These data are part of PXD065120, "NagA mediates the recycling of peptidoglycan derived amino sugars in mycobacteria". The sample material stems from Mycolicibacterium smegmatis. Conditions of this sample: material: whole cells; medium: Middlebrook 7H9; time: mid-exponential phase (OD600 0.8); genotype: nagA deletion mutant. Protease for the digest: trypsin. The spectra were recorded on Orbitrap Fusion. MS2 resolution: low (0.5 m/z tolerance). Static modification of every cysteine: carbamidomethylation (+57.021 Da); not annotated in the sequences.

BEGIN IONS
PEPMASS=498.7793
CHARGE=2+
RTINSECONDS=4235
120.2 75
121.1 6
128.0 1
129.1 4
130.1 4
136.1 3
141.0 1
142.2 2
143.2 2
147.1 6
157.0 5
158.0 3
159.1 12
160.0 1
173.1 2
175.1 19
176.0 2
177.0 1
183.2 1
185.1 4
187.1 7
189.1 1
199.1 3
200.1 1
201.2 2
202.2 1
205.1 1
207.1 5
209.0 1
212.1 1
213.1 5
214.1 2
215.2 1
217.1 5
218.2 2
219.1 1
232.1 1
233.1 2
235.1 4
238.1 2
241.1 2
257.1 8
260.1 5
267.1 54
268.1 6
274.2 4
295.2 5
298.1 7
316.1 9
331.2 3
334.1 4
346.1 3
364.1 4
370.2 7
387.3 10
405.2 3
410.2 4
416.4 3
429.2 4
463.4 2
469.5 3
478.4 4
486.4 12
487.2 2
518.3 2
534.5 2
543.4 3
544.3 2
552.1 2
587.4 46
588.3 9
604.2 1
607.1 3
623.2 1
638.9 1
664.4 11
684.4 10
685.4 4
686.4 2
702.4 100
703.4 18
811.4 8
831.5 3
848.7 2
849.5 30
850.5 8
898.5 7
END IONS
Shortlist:
1. FFDTVLVR: 99%
Modifications: none; Chemical formula: C48H73N11O12; Calculated monoisotopic mass: 995.5440 Da; Error: +0.0 ppm; Explained intensity: 54%; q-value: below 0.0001; Organism: Mycolicibacterium smegmatis; Neutral mass: 995.544 Da
Interpreted peaks: {"175.1": "y1", "257.1": "y2-NH3", "267.1": "a2", "274.2": "y2", "295.2": "b2", "370.2": "y3-NH3", "387.3": "y3", "410.2": "b3", "486.4": "y4", "487.2": "y4 isotope", "587.4": "y5", "588.3": "y5 isotope", "684.4": "y6-H2O", "702.4": "y6", "703.4": "y6 isotope", "831.5": "y7-H2O", "849.5": "y7", "850.5": "y7 isotope"}